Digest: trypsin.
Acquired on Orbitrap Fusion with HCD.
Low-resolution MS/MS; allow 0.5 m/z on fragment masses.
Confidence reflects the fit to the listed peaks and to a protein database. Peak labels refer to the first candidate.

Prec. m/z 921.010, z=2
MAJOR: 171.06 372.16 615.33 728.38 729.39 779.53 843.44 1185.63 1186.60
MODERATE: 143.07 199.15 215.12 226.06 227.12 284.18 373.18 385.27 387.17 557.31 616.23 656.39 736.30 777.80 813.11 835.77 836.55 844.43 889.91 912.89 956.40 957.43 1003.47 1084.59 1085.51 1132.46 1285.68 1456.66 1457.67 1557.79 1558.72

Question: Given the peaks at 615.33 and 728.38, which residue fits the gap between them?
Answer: The observed gap, 113.05, agrees with the residue mass of leucine or isoleucine (L/I), 113.08.

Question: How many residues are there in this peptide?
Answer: Residues: 17.

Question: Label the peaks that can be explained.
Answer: {"615.33": "y5", "728.38": "y6", "843.44": "y7", "956.40": "y8", "1084.59": "y9", "1185.63": "y10", "1456.66": "y13", "1557.79": "y14", "779.53": "y14++", "171.06": "b2", "284.18": "b3", "385.27": "b4", "557.31": "b6", "656.39": "b7", "143.07": "a2", "616.23": "y5 iso1", "844.43": "y7 iso1", "957.43": "y8 iso1", "1085.51": "y9 iso1", "1186.60": "y10 iso1", "1457.67": "y13 iso1", "1558.72": "y14 iso1"}

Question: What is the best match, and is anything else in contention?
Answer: AVITGDVTQIDLPRNTK - 99%